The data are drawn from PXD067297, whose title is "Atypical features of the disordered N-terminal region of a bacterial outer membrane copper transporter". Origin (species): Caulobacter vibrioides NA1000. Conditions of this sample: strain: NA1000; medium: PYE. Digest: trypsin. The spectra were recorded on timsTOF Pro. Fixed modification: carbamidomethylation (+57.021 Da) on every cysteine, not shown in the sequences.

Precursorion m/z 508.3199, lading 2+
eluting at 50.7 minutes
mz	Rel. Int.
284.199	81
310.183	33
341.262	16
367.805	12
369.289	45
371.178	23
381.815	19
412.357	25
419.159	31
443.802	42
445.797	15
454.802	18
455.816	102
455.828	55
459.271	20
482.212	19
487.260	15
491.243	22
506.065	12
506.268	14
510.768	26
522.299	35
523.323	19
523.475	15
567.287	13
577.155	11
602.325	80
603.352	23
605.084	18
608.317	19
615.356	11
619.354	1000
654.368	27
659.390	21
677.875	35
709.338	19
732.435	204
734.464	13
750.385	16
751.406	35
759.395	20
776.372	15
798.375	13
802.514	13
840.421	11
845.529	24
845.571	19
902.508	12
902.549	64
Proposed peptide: LGIIPSFLR (almost certain, 99%)
Mods: none
Elemental formula: C49H82N12O11
Calculated mass: 1014.6226 Da
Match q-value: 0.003
Source protein: Cytokinin riboside 5'-monophosphate phosphoribohydrolase (CCNA_01372, A0A0H3C6D2)
Protein's organism: Caulobacter vibrioides
Neutral mass: 1014.625 Da
Specificity: one end was not made by the enzyme
Labelled peaks:
- 284.199: b3
- 310.183: y5++
- 522.299: y4
- 602.325: y5-NH3
- 619.354: y5
- 732.435: y6
- 845.529: y7
- 902.549: y8